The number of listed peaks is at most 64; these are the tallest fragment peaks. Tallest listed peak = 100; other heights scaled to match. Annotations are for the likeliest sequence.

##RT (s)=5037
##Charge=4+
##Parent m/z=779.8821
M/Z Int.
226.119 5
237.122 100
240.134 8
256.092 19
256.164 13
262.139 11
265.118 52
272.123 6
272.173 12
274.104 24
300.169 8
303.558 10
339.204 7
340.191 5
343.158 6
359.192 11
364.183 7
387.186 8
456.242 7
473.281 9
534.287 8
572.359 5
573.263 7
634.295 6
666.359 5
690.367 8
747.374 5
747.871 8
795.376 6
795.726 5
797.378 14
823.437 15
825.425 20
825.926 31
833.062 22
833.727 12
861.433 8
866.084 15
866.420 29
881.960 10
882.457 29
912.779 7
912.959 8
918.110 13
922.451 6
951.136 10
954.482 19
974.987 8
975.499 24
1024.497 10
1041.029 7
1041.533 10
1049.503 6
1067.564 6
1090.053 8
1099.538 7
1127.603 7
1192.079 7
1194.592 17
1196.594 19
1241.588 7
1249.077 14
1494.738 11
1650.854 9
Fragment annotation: 237.12: a2; 256.16: int(VGV); 265.12: b2; 272.12: int(VDG); 364.18: b3; 473.28: y4; 534.29: y9^2; 572.36: y5; 823.44: y7; 825.43: y14-NH3^2; 825.93: y14-NH3^2 M+1; 866.42: y23^3; 912.96: y16^2; 954.48: y8; 1041.53: y18^2; 1067.56: y9; 1090.05: y19-H2O^2; 1192.08: y21^2
Proposed sequence: TYVGVVDGEDEKASPQ[+0.9840]LMEIMNHVLGQR
Estimated probability: 55%
Close rivals: TYVGVVDGEDEKASPQLMEIMNHVLGQR as its M+1 isotope [25%]
Observed mass: 3115.499 Da

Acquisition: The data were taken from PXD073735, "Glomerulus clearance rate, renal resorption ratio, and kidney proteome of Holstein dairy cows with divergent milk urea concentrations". The material is from Bos taurus. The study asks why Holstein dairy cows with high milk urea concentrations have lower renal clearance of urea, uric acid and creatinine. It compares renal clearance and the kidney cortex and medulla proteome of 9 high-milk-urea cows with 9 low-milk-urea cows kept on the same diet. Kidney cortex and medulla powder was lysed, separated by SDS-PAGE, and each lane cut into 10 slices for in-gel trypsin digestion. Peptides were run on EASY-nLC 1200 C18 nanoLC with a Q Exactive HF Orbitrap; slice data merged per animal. Conditions of this sample: strain: German Holstein; material: kidney cortex and medulla; medium: total mixed ration, 15% crude protein. Proteins were subjected to digestion with trypsin. Measured on Q Exactive HF.